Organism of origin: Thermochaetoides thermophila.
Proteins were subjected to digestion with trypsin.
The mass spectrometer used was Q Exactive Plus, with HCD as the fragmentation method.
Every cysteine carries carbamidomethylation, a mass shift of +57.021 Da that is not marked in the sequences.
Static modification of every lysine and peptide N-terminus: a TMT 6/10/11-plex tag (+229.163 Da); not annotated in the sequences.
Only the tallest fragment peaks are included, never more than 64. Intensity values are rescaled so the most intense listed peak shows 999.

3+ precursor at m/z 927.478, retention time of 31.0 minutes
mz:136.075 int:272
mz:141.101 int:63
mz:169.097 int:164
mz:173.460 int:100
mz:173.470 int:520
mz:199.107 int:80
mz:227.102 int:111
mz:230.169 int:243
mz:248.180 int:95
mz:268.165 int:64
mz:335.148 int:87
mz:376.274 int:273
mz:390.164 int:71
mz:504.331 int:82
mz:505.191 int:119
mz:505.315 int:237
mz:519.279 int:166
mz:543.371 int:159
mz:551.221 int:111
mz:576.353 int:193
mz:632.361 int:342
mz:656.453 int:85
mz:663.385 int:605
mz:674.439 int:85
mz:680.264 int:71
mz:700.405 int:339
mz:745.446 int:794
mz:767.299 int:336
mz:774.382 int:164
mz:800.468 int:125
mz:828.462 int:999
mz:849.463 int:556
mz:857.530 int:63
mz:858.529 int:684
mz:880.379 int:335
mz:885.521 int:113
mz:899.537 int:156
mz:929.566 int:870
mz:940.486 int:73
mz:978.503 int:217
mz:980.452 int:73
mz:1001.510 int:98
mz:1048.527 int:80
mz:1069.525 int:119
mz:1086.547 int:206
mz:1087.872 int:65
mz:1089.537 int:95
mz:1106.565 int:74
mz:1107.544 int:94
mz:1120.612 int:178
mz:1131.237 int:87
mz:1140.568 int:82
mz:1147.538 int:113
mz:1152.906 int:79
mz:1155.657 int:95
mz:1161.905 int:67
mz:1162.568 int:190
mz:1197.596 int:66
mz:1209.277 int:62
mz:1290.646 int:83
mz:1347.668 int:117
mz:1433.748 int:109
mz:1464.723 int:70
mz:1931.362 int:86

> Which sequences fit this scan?
TGMILIAPEYDGPSQEWSAEK
Match probability: 99%
Alternative assignments: n/a

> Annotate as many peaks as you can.
136.075 immonium Y
141.101 internal AP-CO
169.097 internal AP
199.107 internal PE-CO
227.102 internal PE
230.169 cleaved tag
376.274 y1
390.164 internal PEY
505.191 internal PEYD
505.315 y2
519.279 b3
576.353 y3
632.361 b4
663.385 y4
745.446 b5
849.463 y5
858.529 b6
929.566 b7
978.503 y6
1089.537 y7-NH3
1106.565 y7
1155.657 b9
1290.646 y9
1347.668 y10
1433.748 b11